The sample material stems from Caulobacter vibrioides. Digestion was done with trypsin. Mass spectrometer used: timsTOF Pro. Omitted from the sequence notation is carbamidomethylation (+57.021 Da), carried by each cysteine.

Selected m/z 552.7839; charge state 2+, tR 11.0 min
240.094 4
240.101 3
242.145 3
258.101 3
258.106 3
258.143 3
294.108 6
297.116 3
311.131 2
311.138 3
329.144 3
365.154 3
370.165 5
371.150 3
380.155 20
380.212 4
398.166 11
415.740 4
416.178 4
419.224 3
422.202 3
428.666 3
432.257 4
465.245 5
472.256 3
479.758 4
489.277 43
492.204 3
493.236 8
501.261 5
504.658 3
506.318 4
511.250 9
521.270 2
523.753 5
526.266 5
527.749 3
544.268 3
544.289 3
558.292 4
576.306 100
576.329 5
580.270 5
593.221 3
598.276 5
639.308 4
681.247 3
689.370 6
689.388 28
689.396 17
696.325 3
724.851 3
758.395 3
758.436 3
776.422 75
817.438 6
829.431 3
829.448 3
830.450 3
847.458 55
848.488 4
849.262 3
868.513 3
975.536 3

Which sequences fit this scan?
{"EQASLSGSIGR": "99%"}

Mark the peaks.
432.257 is y4, 489.277 is y5, 576.306 is y6, 689.396 is y7, 776.422 is y8, 847.458 is y9, 975.536 is y10, 258.106 is b2, 329.144 is b3, 416.178 is b4, 472.256 is y5-NH3, 558.292 is y6-H2O, 829.448 is y9-H2O, 830.450 is y9-NH3, 479.758 is y10-NH3++, 240.101 is b2-H2O, 311.138 is b3-H2O, 398.166 is b4-H2O, 511.250 is b5-H2O, 598.276 is b6-H2O, 544.268 is parent-NH3++, 258.143 is int(LSG)

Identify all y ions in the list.
y4, y5, y6, y7, y8, y9 and y10.

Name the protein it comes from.
Membrane fusion protein (MFP) family protein (rsaE, O85351), residues 218 to 228.

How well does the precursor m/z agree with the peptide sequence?
Calculated m/z: 552.7858; error: -3.5 ppm.